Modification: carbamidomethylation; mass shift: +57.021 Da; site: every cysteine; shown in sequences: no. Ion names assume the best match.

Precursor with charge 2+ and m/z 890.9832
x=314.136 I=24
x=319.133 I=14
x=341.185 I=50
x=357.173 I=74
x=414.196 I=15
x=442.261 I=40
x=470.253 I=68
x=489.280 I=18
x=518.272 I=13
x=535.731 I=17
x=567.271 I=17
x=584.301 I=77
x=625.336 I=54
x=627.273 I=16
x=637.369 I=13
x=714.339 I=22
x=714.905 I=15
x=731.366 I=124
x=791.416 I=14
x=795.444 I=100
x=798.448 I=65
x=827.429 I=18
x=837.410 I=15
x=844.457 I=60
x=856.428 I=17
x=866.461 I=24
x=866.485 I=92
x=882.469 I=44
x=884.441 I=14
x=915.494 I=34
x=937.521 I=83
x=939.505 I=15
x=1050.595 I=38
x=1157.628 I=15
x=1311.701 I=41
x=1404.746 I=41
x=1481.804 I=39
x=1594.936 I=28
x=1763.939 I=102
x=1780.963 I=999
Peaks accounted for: 341.185 (y3) | 625.336 (y6) | 795.444 (y8) | 866.485 (y9) | 937.521 (y10) | 1050.595 (y11) | 1311.701 (y13) | 1481.804 (y15) | 1594.936 (y16) | 357.173 (b4) | 470.253 (b5) | 584.301 (b6) | 731.366 (b7) | 844.457 (b8) | 915.494 (b9) | 567.271 (b6-NH3) | 714.339 (b7-NH3) | 827.429 (b8-NH3) | 442.261 (a5) | 882.469 (p-NH3++) | 1780.963 (p)
Peptide: ADLGINFLAAGIGNIHGK (0.99)
Molecular formula: C80H129N23O23
Monoisotopic mass: 1779.9632 Da
Intensity explained: 82%
Bonds covered: 11 of 17
Cleavage: one end was not made by the enzyme

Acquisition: The enzyme used for digestion was trypsin.